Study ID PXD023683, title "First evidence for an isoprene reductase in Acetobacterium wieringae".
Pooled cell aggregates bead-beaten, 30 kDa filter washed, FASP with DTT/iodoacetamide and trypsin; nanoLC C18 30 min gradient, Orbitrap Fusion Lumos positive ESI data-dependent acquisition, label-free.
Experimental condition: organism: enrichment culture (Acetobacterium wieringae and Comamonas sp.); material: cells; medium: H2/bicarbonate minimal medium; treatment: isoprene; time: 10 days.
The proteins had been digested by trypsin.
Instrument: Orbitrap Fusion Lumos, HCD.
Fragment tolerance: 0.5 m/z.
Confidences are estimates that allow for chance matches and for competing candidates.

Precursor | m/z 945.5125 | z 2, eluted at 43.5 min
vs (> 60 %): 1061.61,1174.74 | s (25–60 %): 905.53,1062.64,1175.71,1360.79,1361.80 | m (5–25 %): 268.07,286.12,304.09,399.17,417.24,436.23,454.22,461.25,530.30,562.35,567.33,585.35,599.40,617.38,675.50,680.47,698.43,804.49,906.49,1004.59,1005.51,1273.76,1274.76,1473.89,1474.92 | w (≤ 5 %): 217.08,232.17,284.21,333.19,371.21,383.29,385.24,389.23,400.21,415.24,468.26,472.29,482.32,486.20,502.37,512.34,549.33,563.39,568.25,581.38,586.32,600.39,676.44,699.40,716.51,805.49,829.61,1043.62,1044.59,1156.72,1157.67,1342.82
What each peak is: 232.17: y2, 333.19: y3, 461.25: y4, 562.35: y5, 675.50: y6, 804.49: y7, 905.53: y8, 1004.59: y9, 1061.61: y10, 1174.74: y11, 1273.76: y12, 1360.79: y13, 1473.89: y14, 217.08: b2, 304.09: b3, 417.24: b4, 530.30: b5, 617.38: b6, 716.51: b7, 829.61: b8, 1043.62: y10-H2O, 1156.72: y11-H2O, 1342.82: y13-H2O, 286.12: b3-H2O, 399.17: b4-H2O, 512.34: b5-H2O, 599.40: b6-H2O, 698.43: b7-H2O, 389.23: a4, 502.37: a5, 563.39: y5 isotope, 600.39: b6-H2O isotope, 676.44: y6 isotope, 805.49: y7 isotope, 906.49: y8 isotope, 1005.51: y9 isotope, 1062.64: y10 isotope, 1175.71: y11 isotope, 1274.76: y12 isotope, 1361.80: y13 isotope, 1474.92: y14 isotope
Potential peptides:
* DTSLLSVIGVTELTQTGR (high)
Formula: C80H140N22O30; Precursor mass error: -0.1 ppm; Backbone bonds with an ion: 15 of 17; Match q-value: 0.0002; Precursor neutral mass: 1889.010 Da; Order not shown by the fragments: D1-T2, G17-R18